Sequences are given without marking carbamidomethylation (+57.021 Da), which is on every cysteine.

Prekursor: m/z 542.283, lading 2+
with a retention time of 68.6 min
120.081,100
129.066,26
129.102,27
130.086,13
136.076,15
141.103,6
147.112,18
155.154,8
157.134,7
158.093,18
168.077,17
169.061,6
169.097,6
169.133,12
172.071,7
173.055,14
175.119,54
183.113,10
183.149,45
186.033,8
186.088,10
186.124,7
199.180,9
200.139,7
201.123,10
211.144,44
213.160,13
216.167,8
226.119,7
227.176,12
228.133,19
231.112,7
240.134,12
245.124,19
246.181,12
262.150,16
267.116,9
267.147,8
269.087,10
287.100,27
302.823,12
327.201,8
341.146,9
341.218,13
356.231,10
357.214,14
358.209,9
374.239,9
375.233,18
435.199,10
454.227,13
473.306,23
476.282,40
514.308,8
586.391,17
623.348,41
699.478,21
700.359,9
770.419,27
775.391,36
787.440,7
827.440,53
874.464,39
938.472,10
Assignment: GAQGFFTISR 0.99
Modifications: none | Elemental formula: C49H74N14O14 | Calculated monoisotopic mass: 1082.5509 Da | Share of listed intensity explained: 38% | Backbone bonds with an ion: 8 of 9 | Protein: UDP-N-acetylmuramate--L-alanine ligase (murC, B4F110) | Location: 267-276 | Precursor neutral mass: 1082.551 Da | Stretches of unproven order: G1-A2
Interpreted peaks:
y(1)+ +R 175.119
y(2)+ +S 262.150
y(3)+ +I 375.233
y(4)+ +T 476.282
y(5)+ +F 623.348
y(6)+ +F 770.419
y(7)+ +G 827.440
b(2)+ +GA 129.066
y(1)-NH3+ 158.093
y(2)-NH3+ 245.124
y(3)-NH3+ 358.209
y(8)-NH3+ 938.472
Imm-F 120.081
Another precursor seems to contribute: DGNVLIVQVK/2 at m/z 542.82, with y(1)+ 147.112, b(2)+ 173.055, y(2)+ 246.181, b(3)+ 287.100, y(3)+ 374.239, y(4)+ 473.306, y(5)+ 586.391, y(6)+ 699.478

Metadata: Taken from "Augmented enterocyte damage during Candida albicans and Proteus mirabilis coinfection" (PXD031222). The study's record names Candida albicans and Proteus mirabilis HI4320. Recorded for this sample: strain: HI4320; medium: KBM cell culture medium; treatment: none (unconditioned medium); time: 5 h. Protease for the digest: trypsin. Spectra from Q Exactive HF.